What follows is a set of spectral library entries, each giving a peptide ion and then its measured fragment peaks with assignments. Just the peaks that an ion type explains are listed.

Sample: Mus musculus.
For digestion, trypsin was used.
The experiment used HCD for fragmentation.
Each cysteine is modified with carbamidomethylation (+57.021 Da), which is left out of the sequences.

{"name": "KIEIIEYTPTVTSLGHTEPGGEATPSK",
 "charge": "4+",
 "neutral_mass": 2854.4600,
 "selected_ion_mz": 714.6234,
 "peaks": [[129.102, 27, "y1-H2O"], [136.076, 68, "Y immonium"], [313.186, 16, "y3-H2O"], [331.197, 77, "y3"], [484.308, 16, "b4"], [597.393, 31, "b5"], [625.796, 18, "y13-NH3++"], [726.440, 45, "b6"], [734.360, 27, "y15++"], [784.882, 18, "y16++"], [834.415, 42, "y17++"], [843.419, 100, "y9"], [884.952, 22, "y18++"], [889.502, 45, "b7"], [933.481, 25, "y19++"], [990.554, 34, "b8"], [1073.494, 23, "y11"], [1112.568, 24, "b21++"]]}
ID confidence: high

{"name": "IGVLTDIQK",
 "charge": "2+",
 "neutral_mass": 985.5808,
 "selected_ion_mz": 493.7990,
 "peaks": [[129.102, 19, "y1-H2O"], [143.118, 5, "a2"], [171.113, 44, "b2"], [185.164, 11, "int VL-CO"], [213.159, 11, "int VL"], [257.162, 12, "y2-H2O"], [258.145, 25, "y2-NH3"], [270.181, 29, "b3"], [275.171, 23, "y2"], [312.155, 18, "int LTD-H2O"], [330.165, 26, "int LTD"], [388.259, 31, "y3"], [443.249, 11, "int LTDI"], [486.258, 19, "y4-NH3"], [503.282, 28, "y4"], [599.344, 13, "b6"], [604.329, 60, "y5"], [717.417, 76, "y6"], [816.488, 19, "y7"], [873.504, 100, "y8"]]}
ID confidence: high